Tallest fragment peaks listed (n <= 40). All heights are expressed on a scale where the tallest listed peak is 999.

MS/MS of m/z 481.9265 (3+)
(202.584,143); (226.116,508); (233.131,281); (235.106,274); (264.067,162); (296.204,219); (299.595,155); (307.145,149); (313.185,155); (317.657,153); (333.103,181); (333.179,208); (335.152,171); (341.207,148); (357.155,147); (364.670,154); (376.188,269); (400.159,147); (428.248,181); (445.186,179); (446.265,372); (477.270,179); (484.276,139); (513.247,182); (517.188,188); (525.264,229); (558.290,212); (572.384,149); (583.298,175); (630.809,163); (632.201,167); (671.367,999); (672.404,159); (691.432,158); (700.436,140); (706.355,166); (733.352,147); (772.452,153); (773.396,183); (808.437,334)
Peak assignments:
y3	333.179
y4	446.265
y6	671.367
y7	808.437
b3	376.188
b6	773.396
y4-H2O	428.248
y10-H2O++	583.298
internal DFIH	513.247
Putative peptide: FLDFIHPQIGEK, 0.90
Calculated monoisotopic mass: 1442.7558 Da
Error: +1.3 ppm
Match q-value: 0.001
Order taken from the database: F1-D3, F4-I5, P7-Q8, G10-K12

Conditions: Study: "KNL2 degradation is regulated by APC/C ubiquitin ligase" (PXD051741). The sample under study is from Arabidopsis thaliana. Proteolysis: trypsin. The mass spectrometer was maXis.